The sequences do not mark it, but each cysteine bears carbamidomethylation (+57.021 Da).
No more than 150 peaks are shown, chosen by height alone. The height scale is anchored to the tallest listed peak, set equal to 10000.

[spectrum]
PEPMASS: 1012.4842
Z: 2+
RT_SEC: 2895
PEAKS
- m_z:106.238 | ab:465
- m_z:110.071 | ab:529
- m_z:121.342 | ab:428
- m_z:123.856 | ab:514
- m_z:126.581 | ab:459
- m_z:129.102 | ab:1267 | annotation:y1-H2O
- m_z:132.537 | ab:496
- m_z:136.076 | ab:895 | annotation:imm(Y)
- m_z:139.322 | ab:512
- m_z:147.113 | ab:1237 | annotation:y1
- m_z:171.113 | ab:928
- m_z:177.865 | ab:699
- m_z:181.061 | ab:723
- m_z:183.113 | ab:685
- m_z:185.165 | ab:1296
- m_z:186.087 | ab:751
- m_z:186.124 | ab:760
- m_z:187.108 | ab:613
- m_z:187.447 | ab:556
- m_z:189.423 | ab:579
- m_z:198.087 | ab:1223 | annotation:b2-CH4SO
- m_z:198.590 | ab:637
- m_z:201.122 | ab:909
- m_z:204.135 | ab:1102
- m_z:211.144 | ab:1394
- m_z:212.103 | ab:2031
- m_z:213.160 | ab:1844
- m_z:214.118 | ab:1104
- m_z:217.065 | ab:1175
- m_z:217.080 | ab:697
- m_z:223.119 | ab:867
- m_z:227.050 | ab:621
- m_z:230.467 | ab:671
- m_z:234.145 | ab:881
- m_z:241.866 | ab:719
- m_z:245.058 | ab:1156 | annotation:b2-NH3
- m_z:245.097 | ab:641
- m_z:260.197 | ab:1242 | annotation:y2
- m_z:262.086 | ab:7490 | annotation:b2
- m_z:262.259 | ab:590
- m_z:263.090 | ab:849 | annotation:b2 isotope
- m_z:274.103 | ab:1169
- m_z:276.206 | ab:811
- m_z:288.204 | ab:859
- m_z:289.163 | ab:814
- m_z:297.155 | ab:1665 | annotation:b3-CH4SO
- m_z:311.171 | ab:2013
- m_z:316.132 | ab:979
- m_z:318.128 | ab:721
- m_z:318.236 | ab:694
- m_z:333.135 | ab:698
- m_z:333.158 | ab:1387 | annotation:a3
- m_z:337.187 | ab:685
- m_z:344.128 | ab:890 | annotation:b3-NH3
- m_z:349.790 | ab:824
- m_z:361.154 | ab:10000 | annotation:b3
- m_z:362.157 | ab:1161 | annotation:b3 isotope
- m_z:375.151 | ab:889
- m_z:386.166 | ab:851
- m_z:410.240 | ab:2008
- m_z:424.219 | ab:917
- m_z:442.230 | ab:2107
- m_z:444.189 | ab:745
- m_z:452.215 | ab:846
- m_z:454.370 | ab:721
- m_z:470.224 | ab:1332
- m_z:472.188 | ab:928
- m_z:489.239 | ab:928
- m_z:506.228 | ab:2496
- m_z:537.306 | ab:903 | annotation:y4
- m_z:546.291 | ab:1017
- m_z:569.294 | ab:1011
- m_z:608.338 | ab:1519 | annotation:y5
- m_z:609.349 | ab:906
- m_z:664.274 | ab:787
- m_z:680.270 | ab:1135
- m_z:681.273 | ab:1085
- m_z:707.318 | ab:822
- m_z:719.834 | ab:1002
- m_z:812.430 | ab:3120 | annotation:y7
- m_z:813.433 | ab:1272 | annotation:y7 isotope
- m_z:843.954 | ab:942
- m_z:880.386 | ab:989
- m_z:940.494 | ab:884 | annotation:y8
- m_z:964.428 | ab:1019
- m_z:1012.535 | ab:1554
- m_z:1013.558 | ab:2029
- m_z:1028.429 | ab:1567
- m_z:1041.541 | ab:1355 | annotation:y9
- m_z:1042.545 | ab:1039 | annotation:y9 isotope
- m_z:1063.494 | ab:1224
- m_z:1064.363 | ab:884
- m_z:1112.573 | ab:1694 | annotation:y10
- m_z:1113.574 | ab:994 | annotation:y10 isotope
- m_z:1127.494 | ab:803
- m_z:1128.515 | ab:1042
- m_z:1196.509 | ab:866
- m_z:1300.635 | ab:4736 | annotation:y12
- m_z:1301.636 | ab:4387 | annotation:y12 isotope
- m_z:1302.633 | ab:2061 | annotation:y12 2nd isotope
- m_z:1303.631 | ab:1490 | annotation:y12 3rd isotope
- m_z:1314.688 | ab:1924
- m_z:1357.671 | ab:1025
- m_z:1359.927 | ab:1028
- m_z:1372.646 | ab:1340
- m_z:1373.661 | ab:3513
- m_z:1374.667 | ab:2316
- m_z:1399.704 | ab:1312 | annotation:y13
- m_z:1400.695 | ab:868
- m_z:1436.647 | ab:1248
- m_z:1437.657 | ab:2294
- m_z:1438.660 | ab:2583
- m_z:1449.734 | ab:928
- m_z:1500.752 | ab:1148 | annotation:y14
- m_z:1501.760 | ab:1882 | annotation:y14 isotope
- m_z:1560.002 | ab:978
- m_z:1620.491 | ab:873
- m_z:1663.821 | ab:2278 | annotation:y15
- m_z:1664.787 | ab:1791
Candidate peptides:
* M(ox)NVYTVGMATQGFANYLK (99%)
Chemical formula: C90H138N22O27S2
Monoisotopic mass: 2022.9543 Da
Precursor mass error: -0.2 ppm
Share of listed intensity explained: 40%
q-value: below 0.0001
Observed mass: 2022.954 Da
Stretches of unproven order: M1-N2, G7-M8, G12-F13, N15-Y16

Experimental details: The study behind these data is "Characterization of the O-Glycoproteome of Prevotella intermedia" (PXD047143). Source species: Prevotella intermedia ATCC 25611 = DSM 20706. Recorded for this sample: strain: ATCC 25611. Digestion: trypsin. Data were collected on Orbitrap Fusion Lumos.